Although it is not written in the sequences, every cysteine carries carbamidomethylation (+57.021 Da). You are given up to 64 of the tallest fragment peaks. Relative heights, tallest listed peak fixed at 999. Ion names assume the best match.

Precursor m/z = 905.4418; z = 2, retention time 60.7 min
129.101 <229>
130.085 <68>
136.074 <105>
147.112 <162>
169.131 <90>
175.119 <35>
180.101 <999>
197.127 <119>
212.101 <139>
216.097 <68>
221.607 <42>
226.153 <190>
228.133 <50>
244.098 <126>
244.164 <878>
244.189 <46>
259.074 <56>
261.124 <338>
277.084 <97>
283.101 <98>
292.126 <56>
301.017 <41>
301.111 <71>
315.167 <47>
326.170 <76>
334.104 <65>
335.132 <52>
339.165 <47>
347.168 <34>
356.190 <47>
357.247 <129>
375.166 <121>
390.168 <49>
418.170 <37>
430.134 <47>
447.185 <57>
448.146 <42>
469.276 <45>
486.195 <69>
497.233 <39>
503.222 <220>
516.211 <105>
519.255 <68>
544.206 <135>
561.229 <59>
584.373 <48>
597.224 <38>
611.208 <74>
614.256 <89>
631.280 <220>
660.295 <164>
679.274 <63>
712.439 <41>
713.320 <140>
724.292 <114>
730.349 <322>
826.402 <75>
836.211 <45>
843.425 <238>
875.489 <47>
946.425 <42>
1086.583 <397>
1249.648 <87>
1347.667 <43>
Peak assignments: y1 +K = 147.112, y2 +P = 244.164, y3 +I = 357.247, y5 +QV = 584.373, y6 +Q = 712.439, y7 +Y = 875.489, y9 +PN = 1086.583, y10 +Y = 1249.648, b2 +LM[+15.9949] = 261.124, b3 +E = 390.168, b4 +G = 447.185, b5 +N = 561.229, b6 +Y = 724.292, y1-H2O = 129.101, y1-NH3 = 130.085, y2-H2O = 226.153, b2-CH4SO = 197.127, b3-CH4SO = 326.170, b5-CH4SO = 497.233, b5-NH3 = 544.206, b6-CH4SO = 660.295, internal EGN-H2O = 283.101, internal EGN = 301.111, internal M[+15.9949]EG = 334.104, internal GNY = 335.132, internal QQV = 356.190, internal NYP = 375.166, internal M[+15.9949]EGN = 448.146, internal QQVI = 469.276, internal PNYQ = 503.222, internal YQQV = 519.255, internal PNYQQ = 631.280, internal PNYQQV = 730.349, immonium Y = 136.074
Proposed peptides: {"LM[+15.9949]EGNYPNYQQVIPK": 0.99}
Theoretical neutral mass: 1808.8767 Da
Mass error: -4.2 ppm
Cleavages seen: 11 of 14
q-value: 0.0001
Source protein: Beta sliding clamp (dnaN, A0A0K2G663)
Protein positions: 245-259
Taxon: Nitrospira moscoviensis
Neutral mass: 1808.869 Da
Stretches of unproven order: L1-M2, P7-N8, Q11-V12

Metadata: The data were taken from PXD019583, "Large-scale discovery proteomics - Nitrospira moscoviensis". organism=Nitrospira moscoviensis. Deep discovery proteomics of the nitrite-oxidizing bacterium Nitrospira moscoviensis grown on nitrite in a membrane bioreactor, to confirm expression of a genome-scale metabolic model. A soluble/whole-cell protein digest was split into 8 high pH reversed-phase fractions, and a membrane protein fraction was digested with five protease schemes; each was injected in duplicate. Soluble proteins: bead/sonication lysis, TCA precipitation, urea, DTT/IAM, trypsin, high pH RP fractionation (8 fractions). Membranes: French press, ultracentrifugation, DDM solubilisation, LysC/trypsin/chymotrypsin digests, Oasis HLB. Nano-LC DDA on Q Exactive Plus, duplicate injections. Protein cleavage by trypsin.